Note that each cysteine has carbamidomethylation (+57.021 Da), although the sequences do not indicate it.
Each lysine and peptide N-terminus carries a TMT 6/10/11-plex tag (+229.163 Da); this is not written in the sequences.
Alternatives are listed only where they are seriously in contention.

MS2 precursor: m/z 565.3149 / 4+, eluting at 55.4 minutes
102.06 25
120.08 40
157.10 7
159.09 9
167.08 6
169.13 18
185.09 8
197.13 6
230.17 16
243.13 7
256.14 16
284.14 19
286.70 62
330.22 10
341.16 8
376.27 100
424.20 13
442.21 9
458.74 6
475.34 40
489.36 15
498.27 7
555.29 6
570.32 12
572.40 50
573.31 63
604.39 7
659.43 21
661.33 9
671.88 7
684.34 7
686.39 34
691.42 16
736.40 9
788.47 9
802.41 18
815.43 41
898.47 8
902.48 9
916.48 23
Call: DLDIETPWGTLESPVK
P(correct): 0.99
Other candidates: nothing close
Calculated monoisotopic mass: 2257.2248 Da
Explained intensity: 80%
Observed mass: 2257.230 Da
Fragment annotation:
immonium E: 102.06
internal SP-CO: 157.10
immonium W: 159.09
internal SP-H2O: 167.08
internal PV-CO: 169.13
internal SP: 185.09
internal PV: 197.13
cleaved tag: 230.17
internal IE: 243.13
internal PW-CO: 256.14
internal PW: 284.14
y3++: 286.70
y4++: 330.22
internal PWG: 341.16
y1: 376.27
internal TPWG: 442.21
y2: 475.34
b3-H2O: 555.29
y3: 572.40
b3: 573.31
y4: 659.43
y10++: 671.88
internal PWGTLE: 684.34
b4: 686.39
y5: 788.47
b5: 815.43
b6-H2O: 898.47
b6: 916.48

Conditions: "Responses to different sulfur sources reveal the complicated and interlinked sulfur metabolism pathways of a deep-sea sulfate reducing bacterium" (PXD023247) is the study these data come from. The sample was taken from Oceanidesulfovibrio marinus. Sample conditions: run type: fraction series; strain: CS1; material: cells. Enzyme: trypsin. The mass spectrometer used was Q Exactive Plus, with HCD as the fragmentation method.